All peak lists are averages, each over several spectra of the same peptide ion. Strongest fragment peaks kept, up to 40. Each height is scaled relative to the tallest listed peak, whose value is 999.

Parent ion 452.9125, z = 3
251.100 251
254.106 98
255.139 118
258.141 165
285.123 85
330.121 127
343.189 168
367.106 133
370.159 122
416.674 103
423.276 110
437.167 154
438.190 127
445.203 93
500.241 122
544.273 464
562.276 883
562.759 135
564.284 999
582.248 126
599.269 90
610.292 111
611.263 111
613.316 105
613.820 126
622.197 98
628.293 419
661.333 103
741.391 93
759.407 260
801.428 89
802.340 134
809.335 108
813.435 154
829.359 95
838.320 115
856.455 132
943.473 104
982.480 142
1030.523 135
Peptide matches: {"TKPSSPSKPANSR": "99%"}
Mods: none; Intensity explained: 34%; Bonds covered: 7 of 12; Order not shown by the fragments: T1-K2, P9-R13
Fragment ions:
564.284,y11^2+
544.273,y5
759.407,y7
343.189,b7^2+
813.435,b8
1030.523,y10
856.455,y8
943.473,y9
741.391,y7-H2O

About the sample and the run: The sample analysed here came from Zea mays. Peptides were fragmented with CID.